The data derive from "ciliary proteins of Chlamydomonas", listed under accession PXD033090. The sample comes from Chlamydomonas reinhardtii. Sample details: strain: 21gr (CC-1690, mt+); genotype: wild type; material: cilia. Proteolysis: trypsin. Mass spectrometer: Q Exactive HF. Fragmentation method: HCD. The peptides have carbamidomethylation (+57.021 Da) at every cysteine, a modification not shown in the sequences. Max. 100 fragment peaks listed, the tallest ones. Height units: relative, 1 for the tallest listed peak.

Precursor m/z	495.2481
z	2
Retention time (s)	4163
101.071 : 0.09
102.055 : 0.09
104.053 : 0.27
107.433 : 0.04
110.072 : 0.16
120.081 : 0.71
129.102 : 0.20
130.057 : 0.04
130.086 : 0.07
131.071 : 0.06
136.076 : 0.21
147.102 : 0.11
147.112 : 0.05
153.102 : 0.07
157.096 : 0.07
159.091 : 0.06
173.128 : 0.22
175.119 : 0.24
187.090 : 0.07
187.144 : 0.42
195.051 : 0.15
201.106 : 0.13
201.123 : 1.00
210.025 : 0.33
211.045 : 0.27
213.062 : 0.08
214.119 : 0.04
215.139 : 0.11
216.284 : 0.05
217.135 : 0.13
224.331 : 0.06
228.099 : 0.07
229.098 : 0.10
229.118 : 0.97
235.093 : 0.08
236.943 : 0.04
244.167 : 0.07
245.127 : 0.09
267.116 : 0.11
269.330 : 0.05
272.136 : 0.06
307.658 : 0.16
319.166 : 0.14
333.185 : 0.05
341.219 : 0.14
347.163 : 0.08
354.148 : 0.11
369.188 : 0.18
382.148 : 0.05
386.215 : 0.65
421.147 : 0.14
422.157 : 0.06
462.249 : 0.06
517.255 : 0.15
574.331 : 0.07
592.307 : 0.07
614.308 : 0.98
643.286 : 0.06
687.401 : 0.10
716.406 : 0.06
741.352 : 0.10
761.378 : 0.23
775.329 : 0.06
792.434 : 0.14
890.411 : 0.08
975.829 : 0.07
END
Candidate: VEFPMPGGR
Posterior probability: 99%
Mods: none; Share of listed intensity explained: 53%; Cleavages seen: 5 of 8; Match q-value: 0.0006; Measured neutral mass: 988.482 Da; Order taken from the database: V1-E2, P6-G8
Fragment assignments: 175.12 (y1), 386.22 (y4), 517.26 (y5), 614.31 (y6), 307.66 (y6^2), 761.38 (y7), 229.12 (b2), 272.14 (y3-17), 369.19 (y4-17), 201.12 (a2), 217.14 (internal FP-28), 245.13 (internal FP), 102.06 (Imm-E), 104.05 (Imm-M), 120.08 (Imm-F)